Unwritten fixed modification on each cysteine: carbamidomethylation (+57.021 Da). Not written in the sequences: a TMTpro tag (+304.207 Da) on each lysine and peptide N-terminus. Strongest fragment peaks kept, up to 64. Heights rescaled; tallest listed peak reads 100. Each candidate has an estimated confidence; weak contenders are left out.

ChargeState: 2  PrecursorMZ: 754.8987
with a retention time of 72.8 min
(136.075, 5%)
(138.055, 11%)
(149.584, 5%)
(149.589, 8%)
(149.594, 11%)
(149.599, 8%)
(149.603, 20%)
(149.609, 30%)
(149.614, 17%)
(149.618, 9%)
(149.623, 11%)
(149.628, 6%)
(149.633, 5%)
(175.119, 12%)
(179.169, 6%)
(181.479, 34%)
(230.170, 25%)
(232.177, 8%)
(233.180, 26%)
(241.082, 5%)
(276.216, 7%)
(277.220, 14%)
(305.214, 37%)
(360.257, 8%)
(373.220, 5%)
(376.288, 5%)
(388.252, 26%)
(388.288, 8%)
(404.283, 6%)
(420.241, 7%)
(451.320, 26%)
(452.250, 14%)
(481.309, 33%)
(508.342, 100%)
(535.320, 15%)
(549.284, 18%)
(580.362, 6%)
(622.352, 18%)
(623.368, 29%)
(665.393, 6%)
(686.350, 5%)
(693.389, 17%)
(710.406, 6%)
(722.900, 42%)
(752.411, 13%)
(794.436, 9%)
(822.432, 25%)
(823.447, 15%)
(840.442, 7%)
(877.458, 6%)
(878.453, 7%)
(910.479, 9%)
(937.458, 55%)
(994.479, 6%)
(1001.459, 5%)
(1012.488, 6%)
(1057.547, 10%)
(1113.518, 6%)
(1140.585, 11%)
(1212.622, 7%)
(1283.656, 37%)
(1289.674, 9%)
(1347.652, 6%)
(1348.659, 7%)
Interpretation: M[Oxidation]FSAEN[Deamidated]GK (firm, 99%)
Monoisotopic mass: 1507.7838 Da; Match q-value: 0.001; From protein: Transaldolase (Taldo1, Q93092); Residues: 330-337; Taxon: Mus musculus; Neutral mass: 1507.783 Da
Fragment ions:
  451.320 y(1) +K
  508.342 y(2) +G
  623.368 y(3) +N[Deamidated]
  752.411 y(4) +E
  823.447 y(5) +A
  910.479 y(6) +S
  1057.547 y(7) +F
  452.250 b(1) +M[Oxidation]
  686.350 b(3) +FS
  1001.459 b(6) +AEN[Deamidated]
  535.320 b(2)-CH4SO
  622.352 b(3)-CH4SO
  693.389 b(4)-CH4SO
  822.432 b(5)-CH4SO
  937.458 b(6)-CH4SO
  994.479 b(7)-CH4SO
  722.900 precursor-CH4SO^2
  305.214 cleaved tag

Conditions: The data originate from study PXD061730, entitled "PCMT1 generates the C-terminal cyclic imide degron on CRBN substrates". The study covers Homo sapiens and Mus musculus. Conditions of this sample: run type: fraction series; material: hippocampus; tmt channels: wild type and Crbn knockout mice (4 each); fraction: 7. The protease used was trypsin. Tandem mass spectra were obtained on Orbitrap Eclipse by means of HCD fragmentation.